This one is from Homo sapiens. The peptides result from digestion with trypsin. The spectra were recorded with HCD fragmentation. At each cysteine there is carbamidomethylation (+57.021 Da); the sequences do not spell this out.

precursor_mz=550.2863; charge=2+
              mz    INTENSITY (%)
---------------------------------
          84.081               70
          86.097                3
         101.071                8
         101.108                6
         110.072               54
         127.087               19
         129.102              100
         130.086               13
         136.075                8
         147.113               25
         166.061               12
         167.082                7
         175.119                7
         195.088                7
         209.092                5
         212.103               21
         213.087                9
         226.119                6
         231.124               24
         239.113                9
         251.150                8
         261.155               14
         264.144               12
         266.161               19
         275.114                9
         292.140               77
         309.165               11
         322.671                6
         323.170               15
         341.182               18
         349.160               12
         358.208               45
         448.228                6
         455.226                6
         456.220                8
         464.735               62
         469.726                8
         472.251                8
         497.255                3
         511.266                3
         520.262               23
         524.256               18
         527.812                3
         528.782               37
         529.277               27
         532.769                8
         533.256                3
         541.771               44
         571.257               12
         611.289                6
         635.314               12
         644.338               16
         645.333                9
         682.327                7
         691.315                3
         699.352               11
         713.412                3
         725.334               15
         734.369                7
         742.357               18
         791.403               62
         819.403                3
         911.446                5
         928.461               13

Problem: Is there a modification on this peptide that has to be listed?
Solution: Reportable modification: yes; carbamylation on the N-terminus.

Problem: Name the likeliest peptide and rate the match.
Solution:
1. (carb)-KHGVYNPNK | confident, 99%

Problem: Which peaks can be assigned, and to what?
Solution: 147.113 is y1, 261.155 is y2, 358.208 is y3, 472.251 is y4, 635.314 is y5, 791.403 is y7, 928.461 is y8, 464.735 is y8++, 309.165 is b2, 742.357 is b6, 129.102 is y1-H2O, 130.086 is y1-NH3, 341.182 is y3-NH3, 455.226 is y4-NH3, 456.220 is y8-NH3++, 292.140 is b2-NH3, 349.160 is b3-NH3, 448.228 is b4-NH3, 611.289 is b5-NH3, 725.334 is b6-NH3, 541.771 is precursor-NH3++, 195.088 is internal-HG, 212.103 is internal-NP, 84.081 is K-NH3 immonium, 101.108 is K immonium, 110.072 is H immonium, 136.075 is Y immonium

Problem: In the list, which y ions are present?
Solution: y1, y2, y3, y4, y5, y7 and y8.

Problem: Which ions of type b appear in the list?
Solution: b2 and b6.

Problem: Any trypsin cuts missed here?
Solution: Total missed: 1 (after K1).

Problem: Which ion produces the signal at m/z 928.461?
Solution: Ion y8 is the peak at m/z 928.461: the last 8 residues (HGVYNPNK), charge 1+.